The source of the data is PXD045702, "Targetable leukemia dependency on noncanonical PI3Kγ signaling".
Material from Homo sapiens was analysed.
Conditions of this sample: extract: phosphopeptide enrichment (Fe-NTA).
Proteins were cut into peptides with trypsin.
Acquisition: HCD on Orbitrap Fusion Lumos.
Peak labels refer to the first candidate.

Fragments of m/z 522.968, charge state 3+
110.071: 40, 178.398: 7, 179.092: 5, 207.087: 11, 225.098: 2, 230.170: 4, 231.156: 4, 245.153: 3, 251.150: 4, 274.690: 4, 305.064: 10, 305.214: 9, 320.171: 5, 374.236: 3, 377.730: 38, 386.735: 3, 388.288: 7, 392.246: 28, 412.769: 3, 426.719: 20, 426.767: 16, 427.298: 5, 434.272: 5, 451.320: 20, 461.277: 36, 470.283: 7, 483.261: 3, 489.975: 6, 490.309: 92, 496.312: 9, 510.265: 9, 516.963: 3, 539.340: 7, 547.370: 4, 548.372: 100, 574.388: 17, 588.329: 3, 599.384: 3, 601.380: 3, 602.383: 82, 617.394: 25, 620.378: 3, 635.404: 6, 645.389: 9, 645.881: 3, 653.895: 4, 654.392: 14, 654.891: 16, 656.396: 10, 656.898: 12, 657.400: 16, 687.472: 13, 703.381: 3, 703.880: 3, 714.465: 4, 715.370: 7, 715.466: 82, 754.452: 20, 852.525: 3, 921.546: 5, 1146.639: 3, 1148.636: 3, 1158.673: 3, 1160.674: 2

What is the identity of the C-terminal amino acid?
Lysine, symbol K.

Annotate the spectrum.
110.07: imm. H, 251.15: int IH, 274.69: y2 2+, 305.06: int HS[Phospho], 305.21: tag ion, 377.73: y4-H3PO4 2+, 392.25: b1, 426.72: y4 2+, 426.77: b5 2+, 434.27: y5-H3PO4 2+, 451.32: y1, 461.28: b6-H3PO4 2+, 483.26: y5 2+, 490.31: p-H3PO4 3+, 510.27: b6 2+, 516.96: p-H2O 3+, 539.34: y7-H3PO4 2+, 548.37: y2, 574.39: a3, 588.33: y7 2+, 602.38: b3, 617.39: y3-H3PO4, 687.47: a4, 715.37: y3, 715.47: b4, 754.45: y4-H3PO4, 852.53: b5, 921.55: b6-H3PO4

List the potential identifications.
[TMTpro]-SPIIHS[Phospho]PK[TMTpro]
Estimated probability: 99%
Could also be: n/a